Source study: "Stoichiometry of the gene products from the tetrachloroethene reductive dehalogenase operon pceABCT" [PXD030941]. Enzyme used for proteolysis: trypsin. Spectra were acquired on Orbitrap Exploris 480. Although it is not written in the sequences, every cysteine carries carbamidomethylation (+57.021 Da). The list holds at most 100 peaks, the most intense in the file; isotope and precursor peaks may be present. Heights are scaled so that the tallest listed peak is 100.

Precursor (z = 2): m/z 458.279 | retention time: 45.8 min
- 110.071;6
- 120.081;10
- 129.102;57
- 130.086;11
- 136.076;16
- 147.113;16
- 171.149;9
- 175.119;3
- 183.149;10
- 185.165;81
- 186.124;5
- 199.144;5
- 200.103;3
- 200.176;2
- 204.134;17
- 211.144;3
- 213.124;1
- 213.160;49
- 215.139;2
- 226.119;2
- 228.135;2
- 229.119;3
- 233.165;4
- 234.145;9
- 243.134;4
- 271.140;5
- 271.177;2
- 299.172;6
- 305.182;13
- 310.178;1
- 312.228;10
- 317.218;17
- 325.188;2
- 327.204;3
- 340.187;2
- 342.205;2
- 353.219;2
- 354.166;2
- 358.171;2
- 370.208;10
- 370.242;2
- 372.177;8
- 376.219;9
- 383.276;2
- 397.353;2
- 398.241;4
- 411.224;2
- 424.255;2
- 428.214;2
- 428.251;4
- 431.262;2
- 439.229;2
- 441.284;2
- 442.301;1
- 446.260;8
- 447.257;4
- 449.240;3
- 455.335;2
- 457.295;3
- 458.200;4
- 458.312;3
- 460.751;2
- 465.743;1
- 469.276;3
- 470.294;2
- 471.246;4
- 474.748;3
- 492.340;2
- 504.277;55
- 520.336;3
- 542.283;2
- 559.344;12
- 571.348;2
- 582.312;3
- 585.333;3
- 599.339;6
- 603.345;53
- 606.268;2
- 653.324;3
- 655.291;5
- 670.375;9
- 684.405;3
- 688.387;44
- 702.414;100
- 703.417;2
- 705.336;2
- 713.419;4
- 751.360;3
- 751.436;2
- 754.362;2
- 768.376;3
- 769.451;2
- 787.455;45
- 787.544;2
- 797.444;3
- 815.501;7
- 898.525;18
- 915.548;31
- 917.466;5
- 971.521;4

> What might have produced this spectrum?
{"KVELELGK": "very strong"}

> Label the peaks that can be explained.
129.10 → y1-H2O
787.46 → y7
688.39 → y6
915.55 → parent
204.13 → y2
317.22 → y3
147.11 → y1
559.34 → y5
130.09 → y1-NH3
670.38 → y6-H2O
376.22 → b7-H2O++
446.26 → y4
372.18 → ELE internal
599.34 → b5
186.12 → y2-H2O
471.25 → VELE internal
428.25 → y4-H2O
582.31 → b5-NH3
211.14 → b2-NH3
354.17 → ELE-H2O internal
470.29 → b4
769.45 → b7
571.35 → a5
340.19 → b3-NH3
751.44 → b7-H2O
200.18 → a2
442.30 → a4
Likely co-fragmented peptide: VIVVGAAASK, 2+, precursor 457.79. Ions: b2 213.16, y2 234.15, y3 305.18, b3 312.23, y5 447.26, y6 504.28, y7 603.35, y8 702.41, y9 815.50